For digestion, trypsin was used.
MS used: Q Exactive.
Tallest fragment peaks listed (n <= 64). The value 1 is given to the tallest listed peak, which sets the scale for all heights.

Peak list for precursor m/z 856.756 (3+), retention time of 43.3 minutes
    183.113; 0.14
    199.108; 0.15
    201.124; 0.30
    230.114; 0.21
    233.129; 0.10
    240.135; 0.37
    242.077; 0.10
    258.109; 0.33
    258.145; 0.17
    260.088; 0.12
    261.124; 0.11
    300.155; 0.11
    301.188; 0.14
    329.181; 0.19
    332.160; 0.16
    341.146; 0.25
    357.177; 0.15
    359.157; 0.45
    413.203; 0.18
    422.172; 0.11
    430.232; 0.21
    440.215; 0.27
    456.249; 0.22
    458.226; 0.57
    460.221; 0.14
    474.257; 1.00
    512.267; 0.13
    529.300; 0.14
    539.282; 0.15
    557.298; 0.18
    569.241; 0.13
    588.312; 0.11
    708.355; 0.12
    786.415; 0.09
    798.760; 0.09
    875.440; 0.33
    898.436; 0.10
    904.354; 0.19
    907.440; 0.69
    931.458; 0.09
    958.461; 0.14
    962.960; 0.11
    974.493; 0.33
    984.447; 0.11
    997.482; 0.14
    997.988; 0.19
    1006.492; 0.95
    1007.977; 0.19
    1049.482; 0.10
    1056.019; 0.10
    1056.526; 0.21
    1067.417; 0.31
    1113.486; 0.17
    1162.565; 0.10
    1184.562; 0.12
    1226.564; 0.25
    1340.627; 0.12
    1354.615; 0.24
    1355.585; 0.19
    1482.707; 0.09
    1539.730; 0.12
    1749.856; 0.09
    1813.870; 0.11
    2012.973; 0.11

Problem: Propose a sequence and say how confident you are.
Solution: VTGAEVPTPYAQKLEEM[Oxidation]SFPTEK (0.99)

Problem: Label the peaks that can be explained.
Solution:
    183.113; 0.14 b2-H2O
    199.108; 0.15 internal PT
    201.124; 0.30 b2
    230.114; 0.21 internal TGA
    233.129; 0.10 internal PY-CO
    240.135; 0.37 b3-H2O
    242.077; 0.10 n/a
    258.109; 0.33 internal GAE
    258.145; 0.17 b3
    260.088; 0.12 n/a
    261.124; 0.11 internal PY
    300.155; 0.11 internal AEV
    301.188; 0.14 a4
    329.181; 0.19 b4
    332.160; 0.16 internal PYA
    341.146; 0.25 n/a
    357.177; 0.15 internal GAEV
    359.157; 0.45 internal TGAE
    413.203; 0.18 n/a
    422.172; 0.11 n/a
    430.232; 0.21 a5
    440.215; 0.27 b5-H2O
    456.249; 0.22 y4-H2O
    458.226; 0.57 b5
    460.221; 0.14 internal PYAQ
    474.257; 1.00 y4
    512.267; 0.13 n/a
    529.300; 0.14 a6
    539.282; 0.15 b6-H2O
    557.298; 0.18 b6
    569.241; 0.13 n/a
    588.312; 0.11 internal PYAQK
    708.355; 0.12 y6
    786.415; 0.09 n/a
    798.760; 0.09 n/a
    875.440; 0.33 y15-CH4SO^2+
    898.436; 0.10 y15-H2O^2+
    904.354; 0.19 n/a
    907.440; 0.69 y15^2+
    931.458; 0.09 n/a
    958.461; 0.14 n/a
    962.960; 0.11 n/a
    974.493; 0.33 y17-CH4SO^2+
    984.447; 0.11 y8
    997.482; 0.14 b10-H2O
    997.988; 0.19 y17-NH3^2+
    1006.492; 0.95 y17^2+
    1007.977; 0.19 n/a
    1049.482; 0.10 y9-CH4SO
    1056.019; 0.10 y18^2+
    1056.526; 0.21 y18^2+ M+1
    1067.417; 0.31 n/a
    1113.486; 0.17 y9
    1162.565; 0.10 y10-CH4SO
    1184.562; 0.12 y21^2+
    1226.564; 0.25 y10
    1340.627; 0.12 n/a
    1354.615; 0.24 n/a
    1355.585; 0.19 n/a
    1482.707; 0.09 y12
    1539.730; 0.12 n/a
    1749.856; 0.09 n/a
    1813.870; 0.11 y15
    2012.973; 0.11 n/a

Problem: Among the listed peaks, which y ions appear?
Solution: y4, y6, y8, y9, y10, y12, y15, y17, y18 and y21.

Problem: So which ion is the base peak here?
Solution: m/z 474.257 = y4; the last 4 residues (PTEK), charge 1+.

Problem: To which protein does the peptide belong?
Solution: pyruvate dehydrogenase (acetyl-transferring) (FUG_LOCUS540531, A0A4U9F3K9, Gibberella zeae), residues 352 to 374 (not unique: other genes encoding it, 1).